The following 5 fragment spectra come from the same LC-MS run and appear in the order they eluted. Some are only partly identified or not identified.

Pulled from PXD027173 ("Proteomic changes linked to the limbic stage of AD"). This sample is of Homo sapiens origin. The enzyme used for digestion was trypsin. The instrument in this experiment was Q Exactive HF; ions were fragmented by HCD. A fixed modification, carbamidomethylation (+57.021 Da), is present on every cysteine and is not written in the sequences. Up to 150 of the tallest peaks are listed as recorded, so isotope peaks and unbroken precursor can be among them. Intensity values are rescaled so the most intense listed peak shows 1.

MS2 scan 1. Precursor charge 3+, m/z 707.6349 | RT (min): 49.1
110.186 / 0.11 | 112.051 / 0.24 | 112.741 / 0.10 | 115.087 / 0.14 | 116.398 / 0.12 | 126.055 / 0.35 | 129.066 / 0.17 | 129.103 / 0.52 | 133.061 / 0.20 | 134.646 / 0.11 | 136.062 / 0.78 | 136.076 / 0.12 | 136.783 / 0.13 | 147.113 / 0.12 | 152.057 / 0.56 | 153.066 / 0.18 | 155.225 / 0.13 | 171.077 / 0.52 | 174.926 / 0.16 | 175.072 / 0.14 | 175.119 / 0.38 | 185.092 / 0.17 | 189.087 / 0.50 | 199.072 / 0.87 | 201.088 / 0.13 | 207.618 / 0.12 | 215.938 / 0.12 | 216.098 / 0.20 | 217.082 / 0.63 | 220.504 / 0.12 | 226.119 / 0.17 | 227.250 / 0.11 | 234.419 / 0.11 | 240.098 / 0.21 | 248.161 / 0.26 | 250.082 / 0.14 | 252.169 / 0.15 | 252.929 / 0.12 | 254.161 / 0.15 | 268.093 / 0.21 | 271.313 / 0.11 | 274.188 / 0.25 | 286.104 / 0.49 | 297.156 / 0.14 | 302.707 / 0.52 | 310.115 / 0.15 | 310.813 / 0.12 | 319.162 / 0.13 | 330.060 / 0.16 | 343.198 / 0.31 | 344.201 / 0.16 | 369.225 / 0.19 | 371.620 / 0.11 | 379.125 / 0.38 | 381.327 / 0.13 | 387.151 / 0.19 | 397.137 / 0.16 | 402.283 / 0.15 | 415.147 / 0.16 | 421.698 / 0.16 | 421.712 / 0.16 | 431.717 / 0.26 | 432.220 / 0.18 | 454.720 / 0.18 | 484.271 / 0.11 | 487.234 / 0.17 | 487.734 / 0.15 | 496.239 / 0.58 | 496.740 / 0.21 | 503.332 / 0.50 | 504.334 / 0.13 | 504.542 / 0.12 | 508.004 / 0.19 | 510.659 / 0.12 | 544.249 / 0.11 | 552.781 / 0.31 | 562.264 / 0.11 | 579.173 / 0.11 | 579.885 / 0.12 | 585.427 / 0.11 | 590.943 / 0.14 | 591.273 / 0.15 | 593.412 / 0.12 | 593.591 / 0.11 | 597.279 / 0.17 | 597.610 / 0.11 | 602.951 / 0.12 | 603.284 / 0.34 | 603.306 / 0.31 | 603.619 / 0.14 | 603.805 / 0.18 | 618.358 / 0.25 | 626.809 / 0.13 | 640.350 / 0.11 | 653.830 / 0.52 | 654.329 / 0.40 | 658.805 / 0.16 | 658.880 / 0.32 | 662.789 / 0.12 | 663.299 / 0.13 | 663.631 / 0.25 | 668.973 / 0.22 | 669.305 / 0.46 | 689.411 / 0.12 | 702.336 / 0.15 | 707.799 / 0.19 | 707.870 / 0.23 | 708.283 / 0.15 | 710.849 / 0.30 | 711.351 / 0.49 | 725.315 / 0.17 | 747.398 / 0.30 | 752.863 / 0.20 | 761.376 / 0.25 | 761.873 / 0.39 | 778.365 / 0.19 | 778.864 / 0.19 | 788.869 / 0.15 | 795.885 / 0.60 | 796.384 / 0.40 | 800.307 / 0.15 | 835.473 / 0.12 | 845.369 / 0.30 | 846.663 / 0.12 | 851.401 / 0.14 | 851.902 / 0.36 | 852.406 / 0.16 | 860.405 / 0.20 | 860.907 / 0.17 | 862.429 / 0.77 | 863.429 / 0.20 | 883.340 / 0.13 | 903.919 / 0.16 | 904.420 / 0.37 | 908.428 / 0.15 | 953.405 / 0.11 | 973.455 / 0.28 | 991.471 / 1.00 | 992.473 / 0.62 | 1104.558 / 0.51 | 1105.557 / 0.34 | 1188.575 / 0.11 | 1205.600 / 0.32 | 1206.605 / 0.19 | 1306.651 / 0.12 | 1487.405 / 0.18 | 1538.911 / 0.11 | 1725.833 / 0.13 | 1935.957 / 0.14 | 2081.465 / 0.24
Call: ESSES(+79.97)TNTTIEDEDTKVR, probable, 95%
Matched intensity: 46%; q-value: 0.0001; From protein: Calcium/calmodulin-dependent protein kinase type II subunit alpha (CAMK2A, Q9UQM7); Order not shown by the fragments: E1-S2, S3-S5
Fragment annotation:
- y1, 175.119
- y2, 274.188
- y3, 402.283
- y4, 503.332
- y4++, 252.169
- y5, 618.358
- y6, 747.398
- y7, 862.429
- y7++, 431.717
- y8, 991.471
- y8++, 496.239
- y9, 1104.558
- y9++, 552.781
- y10, 1205.600
- y10++, 603.306
- y11, 1306.651
- y11++, 653.830
- y12++, 710.849
- y13++, 761.376
- b2, 217.082
- y8-H2O, 973.455
- y8-H2O++, 487.234
- y10-NH3, 1188.575
- y12-NH3++, 702.336
- y13-NH3++, 752.863
- y14-H3PO4++, 795.885
- y15-H3PO4++, 860.405
- y16-H3PO4++, 903.919
- b2-H2O, 199.072
- b3-H2O, 286.104
- b4-H2O, 415.147
- a2, 189.087
- internal SS, 175.072
- internal TN, 216.098
- y7++ 13C, 432.220
- y8-H2O++ 13C, 487.734
- y8++ 13C, 496.740
- y4 13C, 504.334
- y10++ 13C, 603.805
- y11++ 13C, 654.329
- y12++ 13C, 711.351
- y13++ 13C, 761.873
- y14-H3PO4++ 13C, 796.384
- y15-H3PO4++ 13C, 860.907
- y7 13C, 863.429
- y8 13C, 992.473
- y9 13C, 1105.557
- y10 13C, 1206.605

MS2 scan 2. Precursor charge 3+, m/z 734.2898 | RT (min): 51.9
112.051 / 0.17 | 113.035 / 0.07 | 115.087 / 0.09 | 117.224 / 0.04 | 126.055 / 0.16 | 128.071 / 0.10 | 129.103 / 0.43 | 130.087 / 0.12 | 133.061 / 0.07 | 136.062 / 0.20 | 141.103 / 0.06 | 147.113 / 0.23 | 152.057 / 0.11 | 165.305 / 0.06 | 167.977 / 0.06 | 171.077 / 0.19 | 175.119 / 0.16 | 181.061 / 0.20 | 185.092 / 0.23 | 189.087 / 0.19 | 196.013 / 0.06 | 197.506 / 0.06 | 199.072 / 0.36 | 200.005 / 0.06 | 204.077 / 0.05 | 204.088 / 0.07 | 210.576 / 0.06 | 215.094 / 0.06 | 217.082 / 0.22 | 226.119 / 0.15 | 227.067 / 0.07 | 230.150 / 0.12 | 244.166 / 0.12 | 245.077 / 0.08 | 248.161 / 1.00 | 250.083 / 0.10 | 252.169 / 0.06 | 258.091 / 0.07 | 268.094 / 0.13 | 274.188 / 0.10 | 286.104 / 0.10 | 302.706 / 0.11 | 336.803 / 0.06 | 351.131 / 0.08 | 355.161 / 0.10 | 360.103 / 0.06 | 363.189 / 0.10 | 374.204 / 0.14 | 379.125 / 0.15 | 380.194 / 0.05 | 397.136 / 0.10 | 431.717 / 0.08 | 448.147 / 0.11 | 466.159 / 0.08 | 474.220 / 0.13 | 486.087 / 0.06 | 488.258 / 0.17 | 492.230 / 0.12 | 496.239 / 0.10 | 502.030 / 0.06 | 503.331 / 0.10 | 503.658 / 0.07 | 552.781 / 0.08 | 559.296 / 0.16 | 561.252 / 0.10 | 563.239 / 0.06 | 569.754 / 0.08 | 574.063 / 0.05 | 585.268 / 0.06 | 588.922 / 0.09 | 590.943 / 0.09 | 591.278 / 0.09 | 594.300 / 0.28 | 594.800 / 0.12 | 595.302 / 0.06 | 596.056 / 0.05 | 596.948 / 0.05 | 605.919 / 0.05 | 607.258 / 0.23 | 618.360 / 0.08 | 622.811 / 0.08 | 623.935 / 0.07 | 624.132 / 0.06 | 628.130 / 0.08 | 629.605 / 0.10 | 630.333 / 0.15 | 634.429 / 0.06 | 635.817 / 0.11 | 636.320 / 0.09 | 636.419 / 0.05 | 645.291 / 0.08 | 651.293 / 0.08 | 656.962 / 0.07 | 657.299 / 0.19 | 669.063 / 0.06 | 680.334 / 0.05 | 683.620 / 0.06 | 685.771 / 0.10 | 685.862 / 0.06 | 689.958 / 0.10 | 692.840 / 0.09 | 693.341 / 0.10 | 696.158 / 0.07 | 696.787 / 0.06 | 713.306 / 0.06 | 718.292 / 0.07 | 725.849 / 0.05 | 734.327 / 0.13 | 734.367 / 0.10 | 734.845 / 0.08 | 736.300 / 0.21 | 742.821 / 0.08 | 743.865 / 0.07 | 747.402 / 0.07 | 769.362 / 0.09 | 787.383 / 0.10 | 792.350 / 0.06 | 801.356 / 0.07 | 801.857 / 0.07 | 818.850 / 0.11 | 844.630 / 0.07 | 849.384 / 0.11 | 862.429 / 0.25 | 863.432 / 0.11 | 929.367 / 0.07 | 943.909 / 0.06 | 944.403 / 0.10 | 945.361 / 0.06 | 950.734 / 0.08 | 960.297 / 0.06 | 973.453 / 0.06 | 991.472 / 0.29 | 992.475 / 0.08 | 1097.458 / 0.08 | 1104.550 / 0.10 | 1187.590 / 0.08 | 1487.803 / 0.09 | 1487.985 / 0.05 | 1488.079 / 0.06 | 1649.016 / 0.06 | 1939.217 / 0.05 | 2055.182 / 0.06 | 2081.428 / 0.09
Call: ESSES(+79.97)TNTT(+79.97)IEDEDTKVR, uncertain, 55%; or ESS(+79.97)ESTNTT(+79.97)IEDEDTKVR, outside chance, 30%
The site of the modification is ambiguous.
From protein: Calcium/calmodulin-dependent protein kinase type II subunit alpha (CAMK2A, Q9UQM7)
Fragment annotation for the first candidate:
- y1, 175.119
- y2, 274.188
- y4, 503.331
- y4++, 252.169
- y5, 618.360
- y6, 747.402
- y6++, 374.204
- y7, 862.429
- y7++, 431.717
- y8, 991.472
- y8++, 496.239
- y9, 1104.550
- y9++, 552.781
- y13++, 801.356
- b2, 217.082
- y8-H2O, 973.453
- y10-H3PO4, 1187.590
- y10-H3PO4++, 594.300
- y13-H2O++, 792.350
- y16-H3PO4++, 943.909
- b2-H2O, 199.072
- b3-H2O, 286.104
- a2, 189.087
- internal DED, 360.103
- internal EDTK, 474.220
- y10-H3PO4++ 13C, 594.800
- y10-H3PO4++ 13C2, 595.302
- y13++ 13C, 801.857
- y7 13C, 863.432
- y16-H3PO4++ 13C, 944.403
- y8 13C, 992.475

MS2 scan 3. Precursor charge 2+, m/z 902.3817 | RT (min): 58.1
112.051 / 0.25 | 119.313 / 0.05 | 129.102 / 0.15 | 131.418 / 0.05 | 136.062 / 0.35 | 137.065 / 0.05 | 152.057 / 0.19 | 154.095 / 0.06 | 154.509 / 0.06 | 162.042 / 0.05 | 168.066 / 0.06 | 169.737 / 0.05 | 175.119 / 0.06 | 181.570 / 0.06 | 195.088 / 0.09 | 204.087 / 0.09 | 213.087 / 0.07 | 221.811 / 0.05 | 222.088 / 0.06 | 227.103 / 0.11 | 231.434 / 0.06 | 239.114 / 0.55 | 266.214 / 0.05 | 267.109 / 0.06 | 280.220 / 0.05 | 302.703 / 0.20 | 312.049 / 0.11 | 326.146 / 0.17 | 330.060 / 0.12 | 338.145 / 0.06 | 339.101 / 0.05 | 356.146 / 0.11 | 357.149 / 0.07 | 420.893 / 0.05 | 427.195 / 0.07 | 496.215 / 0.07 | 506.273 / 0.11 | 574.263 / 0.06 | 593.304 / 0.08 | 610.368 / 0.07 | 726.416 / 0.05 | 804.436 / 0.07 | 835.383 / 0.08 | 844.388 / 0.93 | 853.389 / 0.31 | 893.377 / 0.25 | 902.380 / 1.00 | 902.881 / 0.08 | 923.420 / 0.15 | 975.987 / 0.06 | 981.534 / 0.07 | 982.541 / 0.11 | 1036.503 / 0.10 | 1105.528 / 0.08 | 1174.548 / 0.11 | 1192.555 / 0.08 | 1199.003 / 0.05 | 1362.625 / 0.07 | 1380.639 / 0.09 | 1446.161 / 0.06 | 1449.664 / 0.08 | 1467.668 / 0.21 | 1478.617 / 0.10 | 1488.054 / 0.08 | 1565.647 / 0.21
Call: THSTSSS(+79.97)LGSGESPFSR, favoured, 75%; or THSTSS(+79.97)SLGSGESPFSR, outside chance, 15%; or THSTS(+79.97)SSLGSGESPFSR, outside chance, 5%
The site of the modification is ambiguous.
From protein: Protein NDRG3 (NDRG3, Q9UGV2)
Fragment annotation for the first candidate:
- y1, 175.119
- y4, 506.273
- y5, 593.304
- y9, 923.420
- y10, 1036.503
- y14, 1478.617
- y15, 1565.647
- b2, 239.114
- b3, 326.146
- b4, 427.195
- y11-H3PO4, 1105.528
- y12-H3PO4, 1192.555
- y14-H3PO4, 1380.639
- y15-H3PO4, 1467.668
- b5-H2O, 496.215
- precursor-H3PO4++, 853.389
- precursor-H2O++, 893.377
- precursor++, 902.380
- precursor++ 13C, 902.881

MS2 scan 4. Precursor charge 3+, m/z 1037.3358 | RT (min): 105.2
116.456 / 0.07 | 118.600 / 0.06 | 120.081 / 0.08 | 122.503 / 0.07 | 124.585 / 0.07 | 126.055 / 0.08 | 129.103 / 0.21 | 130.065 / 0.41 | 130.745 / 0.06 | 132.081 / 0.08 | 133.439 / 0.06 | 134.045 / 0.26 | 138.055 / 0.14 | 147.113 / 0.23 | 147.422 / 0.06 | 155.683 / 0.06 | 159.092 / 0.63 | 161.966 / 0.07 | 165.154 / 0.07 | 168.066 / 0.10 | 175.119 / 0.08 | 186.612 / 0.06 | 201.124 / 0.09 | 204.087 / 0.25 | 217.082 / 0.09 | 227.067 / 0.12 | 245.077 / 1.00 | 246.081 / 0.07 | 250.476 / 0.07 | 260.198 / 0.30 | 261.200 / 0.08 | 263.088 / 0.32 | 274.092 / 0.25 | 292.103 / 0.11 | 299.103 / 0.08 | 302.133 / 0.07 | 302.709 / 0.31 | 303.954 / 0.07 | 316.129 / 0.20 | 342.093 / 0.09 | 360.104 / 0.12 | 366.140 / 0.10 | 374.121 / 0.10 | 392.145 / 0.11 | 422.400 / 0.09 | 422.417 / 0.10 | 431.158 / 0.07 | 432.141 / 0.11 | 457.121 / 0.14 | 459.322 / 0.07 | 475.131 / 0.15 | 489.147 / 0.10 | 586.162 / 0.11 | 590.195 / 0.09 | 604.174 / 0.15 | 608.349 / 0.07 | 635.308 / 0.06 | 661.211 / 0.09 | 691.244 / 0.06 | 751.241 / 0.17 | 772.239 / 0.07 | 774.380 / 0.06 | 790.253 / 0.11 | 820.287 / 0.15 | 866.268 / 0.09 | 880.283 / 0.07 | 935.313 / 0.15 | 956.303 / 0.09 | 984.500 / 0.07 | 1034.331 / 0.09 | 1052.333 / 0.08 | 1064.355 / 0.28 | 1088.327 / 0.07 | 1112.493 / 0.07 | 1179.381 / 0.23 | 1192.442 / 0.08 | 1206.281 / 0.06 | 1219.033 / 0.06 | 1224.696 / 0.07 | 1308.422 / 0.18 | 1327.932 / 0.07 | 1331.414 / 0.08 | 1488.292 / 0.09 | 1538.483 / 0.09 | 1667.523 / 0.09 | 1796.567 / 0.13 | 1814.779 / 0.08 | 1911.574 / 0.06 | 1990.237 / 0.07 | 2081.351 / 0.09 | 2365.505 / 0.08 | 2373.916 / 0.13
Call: AIHS(+79.97)SDEDEDEDDEEDFEDDDEWED, uncertain, 55%; or AIHSS(+79.97)DEDEDEDDEEDFEDDDEWED, uncertain, 45%
The site of the modification is ambiguous.
From protein: Actin nucleation-promoting factor WASL (WASL, O00401)
Fragment annotation for the first candidate:
- y1, 134.045
- y2, 263.088
- y8, 1052.333
- b6, 691.244
- b7, 820.287
- b8, 935.313
- b9, 1064.355
- b10, 1179.381
- b10++, 590.195
- b11, 1308.422
- b13, 1538.483
- b14, 1667.523
- b15, 1796.567
- b16, 1911.574
- b16++, 956.303
- b22++, 1331.414
- y2-H2O, 245.077
- y3-H2O, 431.158
- y6-H2O, 790.253
- y8-H2O, 1034.331
- internal DED-H2O, 342.093
- internal DED, 360.104
- internal EDE, 374.121
- internal EDF, 392.145
- internal DEDD, 475.131
- internal DEDE, 489.147
- immonium F, 120.081
- immonium W, 159.092
- y2-H2O 13C, 246.081

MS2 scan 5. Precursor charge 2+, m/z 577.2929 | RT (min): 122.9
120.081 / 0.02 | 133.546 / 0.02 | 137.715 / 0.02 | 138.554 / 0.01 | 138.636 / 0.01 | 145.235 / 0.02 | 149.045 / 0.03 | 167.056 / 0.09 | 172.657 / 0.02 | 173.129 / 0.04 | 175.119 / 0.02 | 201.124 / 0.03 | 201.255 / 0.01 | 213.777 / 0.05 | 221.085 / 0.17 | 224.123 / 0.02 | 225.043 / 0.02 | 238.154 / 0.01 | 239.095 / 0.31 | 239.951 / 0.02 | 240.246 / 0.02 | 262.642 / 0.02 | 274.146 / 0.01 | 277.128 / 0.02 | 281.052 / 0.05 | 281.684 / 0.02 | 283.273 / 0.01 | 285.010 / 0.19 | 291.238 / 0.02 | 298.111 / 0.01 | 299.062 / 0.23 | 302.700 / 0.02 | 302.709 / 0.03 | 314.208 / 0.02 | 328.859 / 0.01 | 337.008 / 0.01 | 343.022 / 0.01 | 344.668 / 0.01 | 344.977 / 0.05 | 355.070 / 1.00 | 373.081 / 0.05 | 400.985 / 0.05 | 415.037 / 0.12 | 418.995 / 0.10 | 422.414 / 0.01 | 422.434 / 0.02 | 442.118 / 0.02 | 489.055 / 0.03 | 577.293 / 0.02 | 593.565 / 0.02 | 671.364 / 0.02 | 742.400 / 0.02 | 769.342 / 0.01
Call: SLLAWQS(+79.97)LR, uncertain, 45%
Fragment annotation:
- y1, 175.119
- y5, 769.342
- b2, 201.124
- b3, 314.208
- y5-H3PO4, 671.364
- y6-H3PO4, 742.400
- a2, 173.129
- precursor++, 577.293